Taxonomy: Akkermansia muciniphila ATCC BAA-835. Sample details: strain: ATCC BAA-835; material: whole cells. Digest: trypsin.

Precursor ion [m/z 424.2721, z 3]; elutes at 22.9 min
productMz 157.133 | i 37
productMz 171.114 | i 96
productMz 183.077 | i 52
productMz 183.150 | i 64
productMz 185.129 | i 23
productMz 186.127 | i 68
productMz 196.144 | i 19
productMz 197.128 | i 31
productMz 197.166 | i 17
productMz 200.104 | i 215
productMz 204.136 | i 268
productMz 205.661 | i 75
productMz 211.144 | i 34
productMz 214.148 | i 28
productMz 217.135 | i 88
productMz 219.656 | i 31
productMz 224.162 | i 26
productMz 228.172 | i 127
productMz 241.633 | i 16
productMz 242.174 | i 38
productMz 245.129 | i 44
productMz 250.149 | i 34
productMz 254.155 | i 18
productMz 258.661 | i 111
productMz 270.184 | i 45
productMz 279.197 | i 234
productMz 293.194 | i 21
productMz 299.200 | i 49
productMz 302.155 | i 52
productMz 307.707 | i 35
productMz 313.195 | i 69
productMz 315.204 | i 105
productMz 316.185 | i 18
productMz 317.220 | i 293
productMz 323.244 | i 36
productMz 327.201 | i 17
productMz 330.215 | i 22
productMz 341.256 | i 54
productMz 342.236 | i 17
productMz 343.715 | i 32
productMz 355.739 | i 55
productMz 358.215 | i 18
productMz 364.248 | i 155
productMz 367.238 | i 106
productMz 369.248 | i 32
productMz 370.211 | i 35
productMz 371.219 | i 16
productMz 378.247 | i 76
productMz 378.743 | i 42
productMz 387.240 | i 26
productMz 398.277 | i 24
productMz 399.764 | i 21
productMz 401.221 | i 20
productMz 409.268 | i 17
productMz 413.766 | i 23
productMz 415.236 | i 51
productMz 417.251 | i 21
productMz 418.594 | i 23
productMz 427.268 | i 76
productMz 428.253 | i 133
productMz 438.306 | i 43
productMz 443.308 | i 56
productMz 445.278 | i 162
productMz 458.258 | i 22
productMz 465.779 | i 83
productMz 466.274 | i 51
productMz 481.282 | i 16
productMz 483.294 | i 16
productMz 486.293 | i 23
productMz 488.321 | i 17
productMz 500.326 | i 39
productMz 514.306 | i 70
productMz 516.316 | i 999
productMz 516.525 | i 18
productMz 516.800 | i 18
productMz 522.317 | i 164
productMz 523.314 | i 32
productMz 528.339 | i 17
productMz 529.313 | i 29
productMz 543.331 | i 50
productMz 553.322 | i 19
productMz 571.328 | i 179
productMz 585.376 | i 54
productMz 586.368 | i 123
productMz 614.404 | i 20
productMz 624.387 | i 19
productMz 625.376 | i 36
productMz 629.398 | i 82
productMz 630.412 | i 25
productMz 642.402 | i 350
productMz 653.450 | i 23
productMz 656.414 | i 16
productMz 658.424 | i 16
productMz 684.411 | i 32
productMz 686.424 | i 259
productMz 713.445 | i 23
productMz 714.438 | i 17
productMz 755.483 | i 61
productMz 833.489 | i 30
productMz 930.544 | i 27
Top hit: VKLPFGIAQIGK (fairly high, 90%)
Elemental formula: C61H103N15O14 | Monoisotopic mass: 1269.7809 Da | Mass error: +10.7 ppm | Stretches of unproven order: G11-K12
Matched peaks: int(IA-CO) = 157.133, int(GI) = 171.114, int(IA) = 185.129, y2-H2O = 186.127, int(AQ) = 200.104, y2 = 204.136, b2-NH3 = 211.144, int(PF-CO) = 217.135, b4++ = 219.656, b2 = 228.172, int(PF) = 245.129, y5-NH3++ = 250.149, y5++ = 258.661, b5++ = 293.194, b6-NH3++ = 313.195, y6++ = 315.204, y3 = 317.220, b3-H2O = 323.244, b3 = 341.256, y7++ = 343.715, int(LPF) = 358.215, int(GIAQ) = 370.211, b7++ = 378.247, b8++ = 413.766, int(LPFG) = 415.236, y8++ = 417.251, p-NH3+++ = 418.594, y4-H2O = 427.268, y4-NH3 = 428.253, b4 = 438.306, y4 = 445.278, y9++ = 465.779, y5 = 516.316, y10++ = 522.317, b5 = 585.376, y11++ = 586.368, a6 = 614.404, b6-H2O = 624.387, b6-NH3 = 625.376, y6 = 629.398, b6 = 642.402, y7 = 686.424, b7 = 755.483, y8 = 833.489, y9 = 930.544